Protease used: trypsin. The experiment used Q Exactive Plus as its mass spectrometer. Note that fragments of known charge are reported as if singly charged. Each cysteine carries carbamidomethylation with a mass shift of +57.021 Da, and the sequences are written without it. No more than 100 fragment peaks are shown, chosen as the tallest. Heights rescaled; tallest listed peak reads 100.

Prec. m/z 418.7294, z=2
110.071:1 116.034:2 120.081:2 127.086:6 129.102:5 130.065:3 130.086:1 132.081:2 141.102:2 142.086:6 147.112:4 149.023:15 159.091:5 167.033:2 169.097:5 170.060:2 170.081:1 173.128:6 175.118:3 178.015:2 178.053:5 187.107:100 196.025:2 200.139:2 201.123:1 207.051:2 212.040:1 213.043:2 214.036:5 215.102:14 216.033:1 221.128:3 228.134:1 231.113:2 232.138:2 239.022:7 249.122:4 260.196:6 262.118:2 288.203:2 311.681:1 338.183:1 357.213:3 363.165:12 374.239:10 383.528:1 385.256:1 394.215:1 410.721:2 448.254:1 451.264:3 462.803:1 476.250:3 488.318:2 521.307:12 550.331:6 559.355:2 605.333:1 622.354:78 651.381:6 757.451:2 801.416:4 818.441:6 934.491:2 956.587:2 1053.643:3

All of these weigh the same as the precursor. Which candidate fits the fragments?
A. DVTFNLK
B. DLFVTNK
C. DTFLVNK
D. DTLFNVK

Final answer: A, DVTFNLK.

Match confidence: 99%
Matched peaks: {"imm F": 120.08, "y1-H2O": 129.10, "y1-NH3": 130.09, "y1": 147.11, "internal VT-CO": 173.13, "a2": 187.11, "internal NL-CO": 200.14, "internal VT": 201.12, "b2": 215.10, "internal TF-CO": 221.13, "internal NL": 228.13, "internal TF-H2O": 231.11, "internal TF": 249.12, "y2": 260.20, "internal FN": 262.12, "y5++": 311.68, "y3-NH3": 357.21, "internal TFN": 363.17, "y3": 374.24, "internal TFNL": 476.25, "y4": 521.31, "y5-NH3": 605.33, "y5": 622.35}